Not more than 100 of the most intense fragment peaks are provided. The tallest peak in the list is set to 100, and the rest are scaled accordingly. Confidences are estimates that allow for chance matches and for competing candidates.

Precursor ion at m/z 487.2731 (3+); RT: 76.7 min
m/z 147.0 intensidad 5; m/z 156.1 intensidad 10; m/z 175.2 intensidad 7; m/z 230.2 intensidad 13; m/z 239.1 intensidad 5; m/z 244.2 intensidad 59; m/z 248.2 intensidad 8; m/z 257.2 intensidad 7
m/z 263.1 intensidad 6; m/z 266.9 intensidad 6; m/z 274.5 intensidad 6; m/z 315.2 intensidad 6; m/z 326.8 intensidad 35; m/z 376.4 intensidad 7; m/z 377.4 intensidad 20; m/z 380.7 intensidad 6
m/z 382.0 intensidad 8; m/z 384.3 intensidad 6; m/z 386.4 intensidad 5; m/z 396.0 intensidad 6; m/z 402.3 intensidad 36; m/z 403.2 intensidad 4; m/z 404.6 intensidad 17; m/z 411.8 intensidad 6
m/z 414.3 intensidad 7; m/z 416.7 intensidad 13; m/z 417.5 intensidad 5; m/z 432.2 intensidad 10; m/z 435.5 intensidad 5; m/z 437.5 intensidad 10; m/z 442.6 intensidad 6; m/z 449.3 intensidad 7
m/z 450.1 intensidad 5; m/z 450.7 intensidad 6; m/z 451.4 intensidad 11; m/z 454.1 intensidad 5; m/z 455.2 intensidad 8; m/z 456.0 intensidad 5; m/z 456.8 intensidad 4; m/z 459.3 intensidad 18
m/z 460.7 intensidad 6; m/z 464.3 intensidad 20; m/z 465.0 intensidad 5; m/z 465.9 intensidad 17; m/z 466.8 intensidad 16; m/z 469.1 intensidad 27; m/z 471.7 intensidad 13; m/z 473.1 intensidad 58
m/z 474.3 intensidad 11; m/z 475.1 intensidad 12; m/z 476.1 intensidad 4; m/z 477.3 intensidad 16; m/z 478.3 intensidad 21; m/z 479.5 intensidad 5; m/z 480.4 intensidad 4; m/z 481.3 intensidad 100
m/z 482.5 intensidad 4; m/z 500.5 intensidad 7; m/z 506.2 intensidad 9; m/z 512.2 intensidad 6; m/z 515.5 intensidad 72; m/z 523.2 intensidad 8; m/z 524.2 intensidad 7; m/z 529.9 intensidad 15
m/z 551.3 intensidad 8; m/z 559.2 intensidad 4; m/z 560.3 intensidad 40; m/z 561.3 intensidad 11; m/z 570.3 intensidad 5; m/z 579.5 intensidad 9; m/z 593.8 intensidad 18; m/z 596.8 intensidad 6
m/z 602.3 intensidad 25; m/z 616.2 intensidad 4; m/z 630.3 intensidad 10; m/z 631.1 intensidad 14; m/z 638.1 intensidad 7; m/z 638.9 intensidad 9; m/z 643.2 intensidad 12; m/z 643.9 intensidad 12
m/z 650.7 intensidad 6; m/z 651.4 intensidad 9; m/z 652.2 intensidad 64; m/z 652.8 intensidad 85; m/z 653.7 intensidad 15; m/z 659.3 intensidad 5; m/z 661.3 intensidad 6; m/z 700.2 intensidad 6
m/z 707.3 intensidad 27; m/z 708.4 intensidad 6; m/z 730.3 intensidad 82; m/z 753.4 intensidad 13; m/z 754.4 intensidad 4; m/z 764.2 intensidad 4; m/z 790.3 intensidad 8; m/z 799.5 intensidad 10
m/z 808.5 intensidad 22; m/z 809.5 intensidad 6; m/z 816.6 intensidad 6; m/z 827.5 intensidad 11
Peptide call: [+229.1629]-MAQFTHIQVR
Confidence: very strong, 99%
Also possible: none
Modified residues: a TMT 6/10/11-plex tag on the N-terminus
Theoretical neutral mass: 1458.7968 Da
Precursor mass error: +0.4 ppm
Intensity explained: 34%
Bonds covered: 8 of 9
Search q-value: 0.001
Protein: RNA helicase (PAPYR_8073, A0ABQ8UBL3)
Ion assignments: y1 at 175.2; y3 at 402.3; y4 at 515.5; y5²⁺ at 326.8; y6 at 753.4; y6²⁺ at 377.4; b2 at 432.2; b3 at 560.3; b4 at 707.3; b5 at 808.5; b6²⁺ at 473.1; b7²⁺ at 529.9; b8²⁺ at 593.8; precursor-H2O³⁺ at 481.3; y3 M+1 at 403.2; b3 M+1 at 561.3; b4 M+1 at 708.4; y6 M+1 at 754.4; b5 M+1 at 809.5

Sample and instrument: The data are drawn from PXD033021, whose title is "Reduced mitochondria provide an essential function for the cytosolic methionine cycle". Organism: Paratrimastix pyriformis. Recorded for this sample: material: cells; tmt channels: differential centrifugation subcellular fractions (LOPIT). The digesting enzyme was trypsin. Recorded with CID fragmentation (instrument: Orbitrap Fusion). Fragment tolerance: 0.5 m/z.